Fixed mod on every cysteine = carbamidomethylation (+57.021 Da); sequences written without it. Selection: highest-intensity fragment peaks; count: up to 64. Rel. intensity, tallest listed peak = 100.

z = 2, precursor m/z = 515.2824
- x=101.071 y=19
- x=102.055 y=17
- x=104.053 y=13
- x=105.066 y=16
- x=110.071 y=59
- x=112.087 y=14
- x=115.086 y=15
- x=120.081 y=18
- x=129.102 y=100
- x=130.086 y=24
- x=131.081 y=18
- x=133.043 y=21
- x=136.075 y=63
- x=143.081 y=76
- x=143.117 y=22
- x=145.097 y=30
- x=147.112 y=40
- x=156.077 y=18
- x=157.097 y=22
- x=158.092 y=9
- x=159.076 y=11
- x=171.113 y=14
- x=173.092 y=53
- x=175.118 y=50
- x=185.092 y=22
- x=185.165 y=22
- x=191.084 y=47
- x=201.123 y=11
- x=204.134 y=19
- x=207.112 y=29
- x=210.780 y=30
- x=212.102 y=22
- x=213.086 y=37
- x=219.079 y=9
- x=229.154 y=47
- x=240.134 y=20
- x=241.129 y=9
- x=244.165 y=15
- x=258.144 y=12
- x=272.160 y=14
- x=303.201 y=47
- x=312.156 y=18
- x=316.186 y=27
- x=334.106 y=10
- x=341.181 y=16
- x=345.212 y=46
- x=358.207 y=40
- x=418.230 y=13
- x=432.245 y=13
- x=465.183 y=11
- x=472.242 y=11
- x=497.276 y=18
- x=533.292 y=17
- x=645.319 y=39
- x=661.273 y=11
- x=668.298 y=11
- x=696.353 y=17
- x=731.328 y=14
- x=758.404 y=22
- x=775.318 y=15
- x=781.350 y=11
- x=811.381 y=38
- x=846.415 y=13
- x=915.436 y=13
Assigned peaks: 147.11 (y1), 358.21 (y3), 645.32 (y6), 758.40 (y7), 173.09 (b2), 272.16 (b3), 129.10 (y1-H2O), 130.09 (y1-NH3), 341.18 (y3-NH3), 145.10 (a2), 244.17 (a3)
Candidates, best first:
* TAVITADPNK 0.99
Chemical formula: C44H76N12O16
Calculated mass: 1028.5502 Da
Precursor mass error: +0.0 ppm
Matched intensity: 25%
Backbone bonds with an ion: 5 of 9
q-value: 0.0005
From protein: Uncharacterized protein LOC116303960 (LOC116303960, A0A6P8IT64)
Residues: 261-270
Precursor neutral mass: 1028.550 Da
Termini: one end was not made by the enzyme
Residues the ladder does not order: T1-A2, T5-D7, P8-N9

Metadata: Sample species: Actinia fragacea. Sample details: extract: SDT buffer protein extract, trypsin digest. The proteins had been digested by trypsin. Run on Q Exactive HF.